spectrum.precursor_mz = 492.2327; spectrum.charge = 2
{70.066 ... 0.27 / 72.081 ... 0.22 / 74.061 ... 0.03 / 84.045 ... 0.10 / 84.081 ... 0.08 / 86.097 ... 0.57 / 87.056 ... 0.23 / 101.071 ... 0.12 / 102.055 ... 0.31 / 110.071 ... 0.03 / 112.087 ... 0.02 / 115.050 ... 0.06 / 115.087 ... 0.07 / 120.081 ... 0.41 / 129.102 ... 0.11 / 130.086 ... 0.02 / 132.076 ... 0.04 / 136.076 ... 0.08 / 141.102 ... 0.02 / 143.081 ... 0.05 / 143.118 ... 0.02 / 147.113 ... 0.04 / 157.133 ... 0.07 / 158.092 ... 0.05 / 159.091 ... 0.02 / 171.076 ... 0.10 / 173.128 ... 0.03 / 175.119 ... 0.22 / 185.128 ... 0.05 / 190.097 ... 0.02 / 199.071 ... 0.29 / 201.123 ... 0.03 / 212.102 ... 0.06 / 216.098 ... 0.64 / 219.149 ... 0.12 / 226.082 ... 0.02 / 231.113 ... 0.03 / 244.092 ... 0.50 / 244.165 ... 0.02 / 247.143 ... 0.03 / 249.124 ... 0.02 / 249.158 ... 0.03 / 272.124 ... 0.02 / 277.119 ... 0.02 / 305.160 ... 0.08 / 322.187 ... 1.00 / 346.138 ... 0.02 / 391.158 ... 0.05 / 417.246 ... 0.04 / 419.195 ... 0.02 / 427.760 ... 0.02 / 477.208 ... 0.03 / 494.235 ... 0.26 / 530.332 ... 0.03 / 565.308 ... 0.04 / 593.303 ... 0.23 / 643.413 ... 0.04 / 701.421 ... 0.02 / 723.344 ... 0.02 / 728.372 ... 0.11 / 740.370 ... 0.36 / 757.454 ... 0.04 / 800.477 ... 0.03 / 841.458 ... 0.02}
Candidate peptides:
#1 (+57.02)-GEFVGDFR | medium
#2 GE(+57.02)FVGDFR | very low
The site of the modification is ambiguous.
Precursor neutral mass: 982.451 Da
Marked peaks, taking the likeliest candidate: 322.187 = y2, 216.098 = a2, 244.092 = b2, 120.081 = imm F, 740.370 = y6, 102.055 = imm E, 494.235 = y4, 87.056 = a1, 593.303 = y5, 175.119 = y1, 72.081 = imm V, 219.149 = FV-CO internal, 84.045 = imm E-H2O, 305.160 = y2-NH3, 115.050 = b1, 391.158 = b3, 158.092 = y1-NH3, 247.143 = FV internal, 477.208 = y4-NH3, 112.087 = imm R-NH3, 249.124 = EF-CO internal, 226.082 = b2-H2O, 277.119 = EF internal, 723.344 = y6-NH3, 272.124 = VGD internal, 419.195 = FVGD internal

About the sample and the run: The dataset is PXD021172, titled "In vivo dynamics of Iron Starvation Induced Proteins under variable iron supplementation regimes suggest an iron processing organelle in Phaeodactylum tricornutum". This sample is of Phaeodactylum tricornutum origin. Recorded for this sample: material: cells. Cleavage enzyme: trypsin. Instrument of acquisition: Q Exactive Plus.